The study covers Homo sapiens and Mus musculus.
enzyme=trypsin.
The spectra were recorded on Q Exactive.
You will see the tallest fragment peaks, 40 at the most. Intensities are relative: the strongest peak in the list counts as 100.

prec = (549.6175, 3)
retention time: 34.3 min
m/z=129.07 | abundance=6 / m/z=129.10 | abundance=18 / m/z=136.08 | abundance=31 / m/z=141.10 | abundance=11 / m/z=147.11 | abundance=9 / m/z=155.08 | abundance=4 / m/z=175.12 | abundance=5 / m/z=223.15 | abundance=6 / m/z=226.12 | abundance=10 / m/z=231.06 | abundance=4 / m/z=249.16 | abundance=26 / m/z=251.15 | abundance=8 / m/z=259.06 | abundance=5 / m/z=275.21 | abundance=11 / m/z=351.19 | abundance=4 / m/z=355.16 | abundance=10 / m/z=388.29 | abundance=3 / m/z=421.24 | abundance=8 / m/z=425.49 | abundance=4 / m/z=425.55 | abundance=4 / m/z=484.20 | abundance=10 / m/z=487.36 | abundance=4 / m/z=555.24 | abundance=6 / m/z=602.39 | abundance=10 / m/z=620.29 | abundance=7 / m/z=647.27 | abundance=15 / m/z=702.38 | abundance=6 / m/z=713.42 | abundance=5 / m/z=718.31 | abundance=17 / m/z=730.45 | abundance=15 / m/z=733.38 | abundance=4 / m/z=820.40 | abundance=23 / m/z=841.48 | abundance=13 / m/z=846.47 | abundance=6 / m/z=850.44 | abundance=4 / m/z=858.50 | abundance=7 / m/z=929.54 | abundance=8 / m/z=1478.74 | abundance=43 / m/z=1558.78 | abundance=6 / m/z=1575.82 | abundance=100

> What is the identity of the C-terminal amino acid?
Lysine (K).

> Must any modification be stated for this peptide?
No, there is none to report.

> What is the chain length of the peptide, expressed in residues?
15 amino acid residues.

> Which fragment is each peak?
129.07 internal GA
129.10 y1-H2O
136.08 imm Y
141.10 a2
147.11 y1
155.08 internal PG
226.12 b3
275.21 y2
355.16 internal PGAE
388.29 y3
421.24 y7-NH3^2
484.20 internal PGAEE
487.36 y4
555.24 b6
602.39 y5
647.27 internal PGAEEY
713.42 y6-NH3
718.31 b7
730.45 y6
841.48 y7-NH3
858.50 y7
929.54 y8
1478.74 y13
1558.78 y14-NH3
1575.82 y14

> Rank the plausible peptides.
#1 APGAEEYAQQDVLKK, 99%

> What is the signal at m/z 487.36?
m/z 487.36 represents y4, namely the last 4 residues (VLKK), charge 1+.

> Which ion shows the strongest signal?
m/z 1575.82 is labelled y14, which refers to the last 14 residues (PGAEEYAQQDVLKK), charge 1+.

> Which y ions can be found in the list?
y1, y2, y3, y4, y5, y6, y7, y8, y13 and y14.